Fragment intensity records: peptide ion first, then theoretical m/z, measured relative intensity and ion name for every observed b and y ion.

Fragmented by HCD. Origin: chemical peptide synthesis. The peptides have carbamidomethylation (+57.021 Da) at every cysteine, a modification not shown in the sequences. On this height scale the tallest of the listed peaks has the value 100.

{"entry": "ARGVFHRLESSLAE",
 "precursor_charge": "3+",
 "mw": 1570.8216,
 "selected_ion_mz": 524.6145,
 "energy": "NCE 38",
 "mz_values": [148.0604,219.0975,228.1455,285.1670,334.6850,384.2354,412.7355,469.2776,531.3038,533.7989,577.3149,594.8040,620.8309,668.3627,677.3729,712.8915,1240.6545],
 "intensity_values": [100.00,36.79,5.81,0.91,1.13,2.16,7.69,1.69,3.27,18.68,13.75,5.55,90.48,10.40,49.85,17.27,0.79],
 "ion": ["y1","y2","b2","b3","b6^2+","b4","b7^2+","b8^2+","b5","b9^2+","b10^2+","y10^2+","b11^2+","b6","b12^2+","b13^2+","b11"]}

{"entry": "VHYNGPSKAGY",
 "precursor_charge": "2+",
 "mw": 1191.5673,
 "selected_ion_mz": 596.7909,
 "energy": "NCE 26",
 "mz_values": [182.0812,237.1346,239.1026,310.1397,400.1979,438.2347,477.7432,506.2540,514.2408,547.2567,571.2623,622.3195,679.3409,755.3471,793.3839,883.4421,956.4472],
 "intensity_values": [7.54,100.00,3.56,3.96,30.69,5.51,5.34,4.65,2.94,19.13,2.68,9.48,30.66,3.03,14.21,2.39,35.64],
 "ion": ["y1","b2","y2","y3","b3","y4","b9^2+","b10^2+","b4","y10^2+","b5","y6","y7","b7","y8","b8","y9"]}

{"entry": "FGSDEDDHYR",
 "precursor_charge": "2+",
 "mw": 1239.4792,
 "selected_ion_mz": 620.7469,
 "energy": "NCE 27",
 "mz_values": [175.1190,205.0972,292.1292,338.1823,407.1561,417.6725,475.2412,518.7020,536.1987,547.2127,590.2681,651.2256,705.2951,766.2526,834.3376,903.3115,949.3646,1036.3966,1066.3749,1093.4181],
 "intensity_values": [15.17,41.41,14.09,21.79,14.10,5.08,23.40,76.66,6.08,100.00,24.76,4.80,31.98,5.44,30.69,10.95,29.96,39.89,4.75,43.58],
 "ion": ["y1","b2","b3","y2","b4","y6^2+","y3","y8^2+","b5","y9^2+","y4","b6","y5","b7","y6","b8","y7","y8","b9","y9"]}

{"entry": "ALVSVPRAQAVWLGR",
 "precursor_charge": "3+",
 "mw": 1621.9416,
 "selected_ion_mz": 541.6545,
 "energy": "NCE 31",
 "mz_values": [175.1190,185.1284,284.1969,345.2245,371.2289,528.8067,531.3038,577.3331,626.8673,630.3722,670.3833,701.4093,719.9175,724.9222,776.4595,900.5050],
 "intensity_values": [2.24,22.97,3.25,0.76,1.56,0.67,3.23,42.16,14.43,0.85,100.00,0.75,95.07,0.58,1.51,1.44],
 "ion": ["y1","b2","b3","y3","b4","y9^2+","y4","y10^2+","y11^2+","y5","y12^2+","y6","y13^2+","b14^2+","y14^2+","y8"]}

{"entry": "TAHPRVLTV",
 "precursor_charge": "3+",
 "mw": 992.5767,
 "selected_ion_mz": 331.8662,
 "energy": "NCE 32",
 "mz_values": [110.0706,118.0863,173.0921,219.1339,282.1561,310.1510,331.6903,388.2323,438.7561,563.3049,662.3733,684.4403,775.4573],
 "intensity_values": [100.00,32.52,10.49,3.97,44.78,28.98,15.31,9.86,1.45,12.38,14.97,8.98,7.79],
 "ion": ["immonium H","y1","b2","y2","b5^2+","b3","b6^2+","b7^2+","b8^2+","b5","b6","y6","b7"]}

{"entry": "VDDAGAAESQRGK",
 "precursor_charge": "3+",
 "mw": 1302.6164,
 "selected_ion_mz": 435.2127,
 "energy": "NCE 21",
 "mz_values": [215.1026,330.1296,388.2065,401.1667,423.7250,452.2358,458.1881,487.7543,545.2678,575.3260,600.2624,602.7812,704.3686,775.4057],
 "intensity_values": [16.30,3.69,1.59,1.77,1.59,18.20,4.84,14.77,74.85,2.29,0.92,100.00,1.85,3.41],
 "ion": ["b2","b3","y7^2+","b4","y8^2+","y9^2+","b5","y10^2+","y11^2+","y5","b7","y12^2+","y6","y7"]}

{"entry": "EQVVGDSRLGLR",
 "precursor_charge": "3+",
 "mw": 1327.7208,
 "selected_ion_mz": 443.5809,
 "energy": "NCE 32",
 "mz_values": [175.1190,258.1085,288.2030,307.7085,345.2245,351.2245,357.1768,408.7379,437.2487,458.3085,486.7829,536.3171,600.3464,701.4417,816.4686,873.4901],
 "intensity_values": [8.89,7.20,0.54,0.81,3.18,100.00,1.23,3.75,62.99,5.08,75.49,62.21,2.17,0.17,0.56,0.55],
 "ion": ["y1","b2","y2","y5^2+","y3","y6^2+","b3","y7^2+","y8^2+","y4","y9^2+","y10^2+","y11^2+","y6","y7","y8"]}

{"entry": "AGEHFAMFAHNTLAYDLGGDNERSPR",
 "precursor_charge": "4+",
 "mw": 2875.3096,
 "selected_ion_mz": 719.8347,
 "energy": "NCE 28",
 "mz_values": [129.0659,175.1190,258.1561,272.1717,359.2037,379.6988,395.1674,494.2338,542.2358,550.2426,550.7758,593.2870,607.2640,608.2892,613.2729,638.9733,657.7878,662.6523,689.8209,711.6751,714.3299,725.3395,749.8484,758.3904,779.0343,781.8815,828.0571,831.3801,832.4053,873.4173,873.7434,888.8936,889.4268,957.9563,962.4189,987.4603,1059.9706,1168.0479],
 "intensity_values": [7.09,10.62,7.27,4.46,5.51,28.86,27.25,15.48,24.06,49.93,98.63,4.33,56.88,25.54,13.12,58.01,58.69,10.82,59.96,10.21,39.50,100.00,26.98,11.44,39.21,74.51,49.02,6.79,81.45,11.53,9.41,26.88,93.31,12.61,38.04,10.18,19.42,9.25],
 "ion": ["b2","y1","y4^2+","y2","y3","y6^2+","b4","y9^2+","b5","b10^2+","y10^2+","y16^3+","b11^2+","y11^2+","b6","y17^3+","b12^2+","y18^3+","y12^2+","y19^3+","b13^2+","y13^2+","b14^2+","y6","y21^3+","y14^2+","y22^3+","b15^2+","y15^2+","y7","y23^3+","b16^2+","y16^2+","y17^2+","b9","y9","b20^2+","y21^2+"]}

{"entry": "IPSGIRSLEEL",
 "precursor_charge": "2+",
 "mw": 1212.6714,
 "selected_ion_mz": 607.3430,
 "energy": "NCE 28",
 "mz_values": [132.1019,211.1441,261.1445,298.1761,355.1976,356.2110,390.1871,412.7531,468.2816,477.2744,502.2746,541.7957,550.8010,590.3032,624.3828,711.4148,746.4043,824.4988,859.4883,916.5098,953.5414,1003.5419,1082.5841,1100.5946],
 "intensity_values": [4.99,6.16,2.48,1.38,1.19,0.65,0.98,0.36,0.71,2.45,0.41,18.09,100.00,0.18,0.84,2.27,3.02,2.24,1.30,7.23,6.66,29.54,5.22,20.64],
 "ion": ["y1","b2","y2","b3","b4","b7^2+","y3","b8^2+","b5","b9^2+","y9^2+","b10^2+","y10^2+","y5","b6","b7","y6","b8","y7","y8","b9","y9","b10","y10"]}

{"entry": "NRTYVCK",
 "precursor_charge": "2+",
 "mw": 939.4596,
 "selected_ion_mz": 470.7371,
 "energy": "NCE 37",
 "mz_values": [147.1128,307.1435,372.1990,535.2623,634.3307,794.3614],
 "intensity_values": [88.67,58.01,25.17,84.23,100.00,16.42],
 "ion": ["y1","y2","b3","b4","b5","b6"]}

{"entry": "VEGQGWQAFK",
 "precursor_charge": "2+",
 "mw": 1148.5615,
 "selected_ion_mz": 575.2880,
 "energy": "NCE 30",
 "mz_values": [147.1128,229.1183,286.1397,294.1812,365.2183,414.1983,432.7218,461.2325,471.2198,493.2769,525.7538,679.3562,736.3777,864.4363,921.4577,1050.5004],
 "intensity_values": [35.30,80.57,12.67,15.64,15.70,5.58,2.83,7.56,3.25,17.70,3.49,11.80,47.27,7.08,100.00,19.53],
 "ion": ["y1","b2","b3","y2","y3","b4","y7^2+","y8^2+","b5","y4","y9^2+","y5","y6","y7","y8","y9"]}

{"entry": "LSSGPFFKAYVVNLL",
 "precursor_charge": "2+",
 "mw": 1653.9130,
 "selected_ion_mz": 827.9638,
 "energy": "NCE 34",
 "mz_values": [132.1019,201.1234,245.1860,288.1554,345.1768,359.2289,468.2529,549.7845,589.2980,599.3188,648.8530,705.8745,736.3665,762.4165,771.4218,864.4614,919.5612,935.4985,1098.5619,1197.6302,1296.6987,1310.7507,1410.7416],
 "intensity_values": [13.34,41.53,84.42,3.00,10.61,13.26,5.59,9.04,13.71,12.00,2.90,7.09,29.57,11.00,3.36,19.34,3.54,51.17,89.06,100.00,33.08,3.05,37.30],
 "ion": ["y1","b2","y2","b3","b4","y3","b9^2+","b10^2+","b6","b11^2+","b12^2+","b13^2+","b7","b14^2+","y14^2+","b8","y8","b9","b10","b11","b12","y11","b13"]}

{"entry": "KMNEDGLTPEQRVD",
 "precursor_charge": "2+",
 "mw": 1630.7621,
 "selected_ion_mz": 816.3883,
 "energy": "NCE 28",
 "mz_values": [260.1427,374.1856,389.2143,503.2282,517.2729,618.2552,646.3155,675.2767,700.3354,743.3682,749.8696,752.3408,788.3607,844.4159,889.4084,957.5000,1014.5214,1115.5038,1129.5483,1243.5624,1258.5909,1372.6339,1503.6744],
 "intensity_values": [9.12,5.62,7.29,10.14,29.83,42.33,3.33,2.99,19.76,100.00,35.89,5.67,21.44,48.14,36.89,6.93,53.52,10.59,22.79,2.09,10.24,20.08,8.98],
 "ion": ["b2","b3","y3","b4","y4","b5","y5","b6","b12^2+","y6","b13^2+","y13^2+","b7","y7","b8","y8","y9","b10","y10","b11","y11","y12","y13"]}

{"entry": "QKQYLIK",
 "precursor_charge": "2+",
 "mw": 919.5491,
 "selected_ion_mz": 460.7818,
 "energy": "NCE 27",
 "mz_values": [147.1128,260.1969,373.2809,396.7525,536.3442,664.4028,792.4978],
 "intensity_values": [100.00,40.67,20.25,10.85,42.09,51.90,5.22],
 "ion": ["y1","y2","y3","y6^2+","y4","y5","y6"]}